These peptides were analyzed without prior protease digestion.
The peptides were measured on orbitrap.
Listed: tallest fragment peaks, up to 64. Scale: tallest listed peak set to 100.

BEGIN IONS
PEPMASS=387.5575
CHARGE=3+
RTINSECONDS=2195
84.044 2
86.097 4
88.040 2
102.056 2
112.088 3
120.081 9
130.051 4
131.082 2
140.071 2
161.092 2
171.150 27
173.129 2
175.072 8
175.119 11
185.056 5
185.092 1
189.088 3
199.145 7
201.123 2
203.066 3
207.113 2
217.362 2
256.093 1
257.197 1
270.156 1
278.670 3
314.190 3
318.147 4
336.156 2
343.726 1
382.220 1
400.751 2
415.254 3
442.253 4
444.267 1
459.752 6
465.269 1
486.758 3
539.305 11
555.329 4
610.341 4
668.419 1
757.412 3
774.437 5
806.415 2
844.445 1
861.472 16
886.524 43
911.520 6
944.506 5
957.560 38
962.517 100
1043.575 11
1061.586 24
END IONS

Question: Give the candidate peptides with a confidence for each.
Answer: VVTSFAPQRR - 99%

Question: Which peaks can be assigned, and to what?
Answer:
ion	m/z
imm Q-NH3	84.044
imm R-NH3	112.088
imm F	120.081
int. TS-CO	161.092
a2+	171.150
int. VT-CO	173.129
y1+	175.119
int. TS	189.088
b2+	199.145
int. VT	201.123
y4-NH3++	270.156
y4++	278.670
y5++	314.190
int. TSF-H2O	318.147
int. TSF	336.156
int. PQR	382.220
y3-NH3+	442.253
y4-NH3+	539.305
y5-NH3+	610.341
y6-NH3+	757.412
y6+	774.437
y7-NH3+	844.445
y7+	861.472
y8-H2O+	944.506
y8+	962.517
y9-H2O+	1043.575
y9+	1061.586

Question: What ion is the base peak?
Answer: The peak at m/z 962.517 is the ion y8+, which here means the last 8 residues (TSFAPQRR), charge 1+.

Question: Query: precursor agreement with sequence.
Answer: Taking 387.5560 as the calculated m/z, the error equals +3.9 ppm.

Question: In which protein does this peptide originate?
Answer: Laminin subunit beta-2 (LAMB2, P55268), residues 111 to 120.

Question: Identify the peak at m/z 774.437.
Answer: That's y6+ at m/z 774.437, in other words the last 6 residues (FAPQRR), charge 1+.